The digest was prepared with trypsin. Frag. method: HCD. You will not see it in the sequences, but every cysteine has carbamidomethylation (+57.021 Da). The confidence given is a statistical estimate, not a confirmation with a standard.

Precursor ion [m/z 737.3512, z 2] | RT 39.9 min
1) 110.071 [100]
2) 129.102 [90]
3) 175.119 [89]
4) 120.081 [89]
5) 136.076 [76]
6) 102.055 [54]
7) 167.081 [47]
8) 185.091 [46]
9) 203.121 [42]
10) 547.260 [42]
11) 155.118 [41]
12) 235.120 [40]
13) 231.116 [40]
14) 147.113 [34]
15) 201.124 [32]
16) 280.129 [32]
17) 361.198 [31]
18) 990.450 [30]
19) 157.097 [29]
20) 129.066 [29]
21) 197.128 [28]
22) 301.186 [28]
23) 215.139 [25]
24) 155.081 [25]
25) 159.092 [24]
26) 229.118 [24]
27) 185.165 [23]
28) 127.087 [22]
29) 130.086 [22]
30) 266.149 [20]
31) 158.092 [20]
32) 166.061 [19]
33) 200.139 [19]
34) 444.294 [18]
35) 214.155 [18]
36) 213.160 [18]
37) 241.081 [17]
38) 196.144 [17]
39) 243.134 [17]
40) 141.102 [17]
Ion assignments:
mz,ion
102.055,a1
158.092,y1-NH3
159.092,immonium W
175.119,y1
280.129,b3-H2O
361.198,y2
547.260,y4
990.450,y8
Proposed peptide: EAPSVSQIDGEWR (confidence 0.90)
Modifications: none | Elemental formula: C63H96N18O23 | Theoretical neutral mass: 1472.6896 Da | Matched intensity: 22% | Neutral mass: 1472.688 Da | Residues whose order the peaks leave open: E1-V5, S6-D9, G10-E11